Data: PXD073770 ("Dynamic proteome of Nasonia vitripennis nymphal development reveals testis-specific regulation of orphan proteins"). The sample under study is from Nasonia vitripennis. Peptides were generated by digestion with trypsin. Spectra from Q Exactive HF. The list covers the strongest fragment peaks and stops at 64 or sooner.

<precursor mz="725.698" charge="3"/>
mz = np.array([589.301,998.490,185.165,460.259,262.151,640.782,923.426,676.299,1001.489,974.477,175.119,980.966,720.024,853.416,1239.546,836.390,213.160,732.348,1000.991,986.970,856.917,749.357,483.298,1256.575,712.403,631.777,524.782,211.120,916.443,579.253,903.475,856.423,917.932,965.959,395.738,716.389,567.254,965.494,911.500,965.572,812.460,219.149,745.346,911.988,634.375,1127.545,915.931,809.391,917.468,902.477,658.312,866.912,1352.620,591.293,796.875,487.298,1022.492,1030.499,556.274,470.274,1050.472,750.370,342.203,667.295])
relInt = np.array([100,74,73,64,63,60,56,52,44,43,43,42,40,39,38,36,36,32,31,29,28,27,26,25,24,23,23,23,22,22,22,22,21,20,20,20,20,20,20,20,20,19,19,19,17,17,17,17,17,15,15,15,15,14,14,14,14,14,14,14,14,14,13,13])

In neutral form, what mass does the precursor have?
2174.072 Da, from (m/z − 1.00728) × 3.

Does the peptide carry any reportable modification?
No modification to report.

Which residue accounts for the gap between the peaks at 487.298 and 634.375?
A gap of 147.077 fits phenylalanine (F), residue mass 147.068.

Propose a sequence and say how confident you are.
ARLELENGDEEERFAAVAR
Reliability: 0.99

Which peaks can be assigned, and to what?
{"175.12": "y1", "487.30": "y5", "634.38": "y6", "395.74": "y7²⁺", "460.26": "y8²⁺", "524.78": "y9²⁺", "589.30": "y10²⁺", "732.35": "y13²⁺", "796.88": "y14²⁺", "853.42": "y15²⁺", "917.93": "y16²⁺", "974.48": "y17²⁺", "470.27": "b4", "712.40": "b6", "998.49": "b9", "1127.55": "b10", "1256.58": "b11", "915.93": "b16²⁺", "1000.99": "b18²⁺", "902.48": "y8-NH3", "965.96": "y17-NH3²⁺", "211.12": "b2-NH3", "1239.55": "b11-NH3", "836.39": "b14-NH3²⁺", "720.02": "precursor-NH3³⁺", "1001.49": "b18²⁺+i"}
Probably mixed in: IVEVDKHIGC[+57.0215]VSSGLMADSR (3+), giving b2 213.16, y2 262.15, b3 342.20, y5 579.25, y7 749.36, y9 923.43, y10 1022.49